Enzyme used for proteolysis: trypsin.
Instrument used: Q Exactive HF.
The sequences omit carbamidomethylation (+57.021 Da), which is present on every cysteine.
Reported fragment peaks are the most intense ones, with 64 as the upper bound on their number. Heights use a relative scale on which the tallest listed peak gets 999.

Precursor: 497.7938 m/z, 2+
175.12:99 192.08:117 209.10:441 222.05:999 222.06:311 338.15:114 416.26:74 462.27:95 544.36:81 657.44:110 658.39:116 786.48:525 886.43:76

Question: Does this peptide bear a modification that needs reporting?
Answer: No, none to report.

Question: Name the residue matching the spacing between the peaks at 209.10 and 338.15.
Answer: Peak-to-peak difference 129.05; matches glutamate (E), residue mass 129.04.

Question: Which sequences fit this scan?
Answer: AHEIAGLRK
Posterior probability: 99%

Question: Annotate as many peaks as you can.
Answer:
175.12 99 ?
192.08 117 ?
209.10 441 b2
222.05 999 ?
222.06 311 ?
338.15 114 b3
416.26 74 ?
462.27 95 y8^2
544.36 81 y5
657.44 110 y6
658.39 116 ?
786.48 525 y7
886.43 76 ?

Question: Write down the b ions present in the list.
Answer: b2 and b3.

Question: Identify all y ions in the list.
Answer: y5, y6, y7 and y8.